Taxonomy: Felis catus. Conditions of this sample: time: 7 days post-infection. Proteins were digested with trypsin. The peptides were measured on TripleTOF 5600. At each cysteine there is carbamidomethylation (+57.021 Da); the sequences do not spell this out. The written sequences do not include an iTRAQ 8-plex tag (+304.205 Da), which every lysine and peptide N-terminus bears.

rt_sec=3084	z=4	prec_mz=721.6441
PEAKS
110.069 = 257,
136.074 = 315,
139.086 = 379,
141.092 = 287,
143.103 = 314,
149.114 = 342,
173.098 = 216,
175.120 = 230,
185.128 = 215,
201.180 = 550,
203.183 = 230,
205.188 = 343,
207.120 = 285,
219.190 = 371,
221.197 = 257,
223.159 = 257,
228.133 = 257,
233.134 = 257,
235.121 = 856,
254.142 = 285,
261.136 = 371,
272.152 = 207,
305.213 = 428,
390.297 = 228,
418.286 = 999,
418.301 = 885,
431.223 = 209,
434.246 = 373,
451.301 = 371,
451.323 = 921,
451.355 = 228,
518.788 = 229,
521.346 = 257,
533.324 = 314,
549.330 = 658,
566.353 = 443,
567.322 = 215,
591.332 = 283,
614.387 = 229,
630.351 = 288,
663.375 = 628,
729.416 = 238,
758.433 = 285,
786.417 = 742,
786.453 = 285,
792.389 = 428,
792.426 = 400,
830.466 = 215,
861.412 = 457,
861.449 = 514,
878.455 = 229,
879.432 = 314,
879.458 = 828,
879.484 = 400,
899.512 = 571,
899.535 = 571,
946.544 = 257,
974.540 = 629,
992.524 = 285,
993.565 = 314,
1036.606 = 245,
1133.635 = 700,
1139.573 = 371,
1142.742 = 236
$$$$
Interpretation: LMNESLM(ox)LVTALNPHIGYDK
Probability correct: 99%
Modifications: oxidation on M7
Formula: C114[13C]14H211N31[15N]2O37S2
Monoisotopic mass: 2882.5495 Da
Precursor error: -0.8 ppm
Share of listed intensity explained: 49%
Backbone bonds with an ion: 14 of 19
Ion assignments: y1 451.323, b1 418.301, internal-PH 235.121, b5 879.458, y4 786.417, y7 1133.635, b2 549.330, b6-H2O 974.540, b3 663.375, y5 899.512, b5-H2O 861.449, y2 566.353, tag ion 305.213, b4 792.426, b7 1139.573, Y immonium 136.074, b6 992.524, internal-LN 228.133, a2 521.346, H immonium 110.069, y3 729.416, y6²⁺ 518.788, a1 390.297, internal-AL 185.128, y7²⁺ 567.322